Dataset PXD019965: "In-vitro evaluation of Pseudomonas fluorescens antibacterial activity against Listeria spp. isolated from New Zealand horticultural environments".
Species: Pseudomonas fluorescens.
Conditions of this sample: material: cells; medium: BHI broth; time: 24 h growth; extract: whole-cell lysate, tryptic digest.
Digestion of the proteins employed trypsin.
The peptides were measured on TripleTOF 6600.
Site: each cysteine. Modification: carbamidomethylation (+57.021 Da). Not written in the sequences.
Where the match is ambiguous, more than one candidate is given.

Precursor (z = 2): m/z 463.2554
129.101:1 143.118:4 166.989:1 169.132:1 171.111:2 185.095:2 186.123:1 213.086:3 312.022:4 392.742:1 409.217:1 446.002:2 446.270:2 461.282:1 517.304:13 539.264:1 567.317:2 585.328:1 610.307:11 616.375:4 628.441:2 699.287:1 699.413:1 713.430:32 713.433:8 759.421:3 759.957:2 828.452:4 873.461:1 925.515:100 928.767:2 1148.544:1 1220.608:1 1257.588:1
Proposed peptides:
1) PDPVAASLR, 0.99
Mods: none | Chemical formula: C40H68N12O13 | Bond coverage: 5 of 8 | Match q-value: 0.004 | Observed mass: 924.496 Da | Order not shown by the fragments: A6-R9
Annotation: 213.09 (b(2)) | 446.27 (y(4)) | 517.30 (y(5)) | 616.38 (y(6)) | 713.43 (y(7)) | 828.45 (y(8))